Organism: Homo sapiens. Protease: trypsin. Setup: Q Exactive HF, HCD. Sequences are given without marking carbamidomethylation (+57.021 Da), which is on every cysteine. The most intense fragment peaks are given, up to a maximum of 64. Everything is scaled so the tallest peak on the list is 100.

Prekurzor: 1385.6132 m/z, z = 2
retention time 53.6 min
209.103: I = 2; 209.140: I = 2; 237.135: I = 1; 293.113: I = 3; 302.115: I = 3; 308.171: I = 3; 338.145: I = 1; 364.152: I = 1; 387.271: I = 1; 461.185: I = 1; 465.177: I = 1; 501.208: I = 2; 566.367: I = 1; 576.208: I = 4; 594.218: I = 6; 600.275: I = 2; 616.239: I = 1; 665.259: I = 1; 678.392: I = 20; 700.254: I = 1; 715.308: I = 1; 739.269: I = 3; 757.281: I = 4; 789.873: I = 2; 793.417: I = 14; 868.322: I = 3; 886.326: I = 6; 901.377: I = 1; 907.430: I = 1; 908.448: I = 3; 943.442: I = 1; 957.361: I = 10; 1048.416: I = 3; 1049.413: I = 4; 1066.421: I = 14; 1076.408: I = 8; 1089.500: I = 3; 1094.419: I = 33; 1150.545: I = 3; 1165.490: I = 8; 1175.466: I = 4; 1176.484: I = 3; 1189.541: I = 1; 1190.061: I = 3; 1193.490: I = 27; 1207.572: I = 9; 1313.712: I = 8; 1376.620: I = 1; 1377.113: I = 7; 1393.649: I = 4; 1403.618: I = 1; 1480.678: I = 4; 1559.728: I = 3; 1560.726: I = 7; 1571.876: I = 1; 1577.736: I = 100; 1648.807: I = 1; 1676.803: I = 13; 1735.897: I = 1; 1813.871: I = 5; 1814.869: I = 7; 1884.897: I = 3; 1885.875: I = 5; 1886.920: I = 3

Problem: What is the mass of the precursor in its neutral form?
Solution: 2769.212 Da, found by subtracting 1.00728 from the m/z and multiplying the difference by 2.

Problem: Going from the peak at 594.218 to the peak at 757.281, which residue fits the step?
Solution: Difference 163.063, in line with tyrosine (Y) (residue mass 163.063).

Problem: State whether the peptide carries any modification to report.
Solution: None.

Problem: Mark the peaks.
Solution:
| m/z | ion |
|---|---|
| 387.271 | y3 +LVR |
| 678.392 | y5 +YQ |
| 793.417 | y6 +D |
| 908.448 | y7 +D |
| 1150.545 | y9 +NQ |
| 1207.572 | y10 +G |
| 1393.649 | y11 +W |
| 1480.678 | y12 +S |
| 1577.736 | y13 +P |
| 1676.803 | y14 +V |
| 1813.871 | y15 +H |
| 907.430 | y15^2 |
| 1884.897 | y16 +A |
| 293.113 | b2 +EY |
| 594.218 | b4 +WD |
| 757.281 | b5 +Y |
| 886.326 | b6 +E |
| 957.361 | b7 +A |
| 1094.419 | b8 +H |
| 1193.490 | b9 +V |
| 1559.728 | y13-H2O |
| 461.185 | b3-H2O |
| 576.208 | b4-H2O |
| 739.269 | b5-H2O |
| 868.322 | b6-H2O |
| 1076.408 | b8-H2O |
| 1175.466 | b9-H2O |
| 1066.421 | a8 |
| 1165.490 | a9 |
| 209.103 | AH internal |
| 209.140 | HV-CO internal |
| 237.135 | HV internal |
| 302.115 | WD internal |
| 308.171 | AHV internal |
| 338.145 | EAH internal |
| 364.152 | YEA internal |
| 465.177 | YWD internal |
| 501.208 | YEAH internal |
| 1814.869 | y15+i |

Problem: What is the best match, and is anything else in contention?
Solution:
* EYWDYEAHVPSWGNQDDYQLVR (confidence 99%)

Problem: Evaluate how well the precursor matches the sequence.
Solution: That is an error of +0.8 ppm, since the calculated m/z is 1385.6121.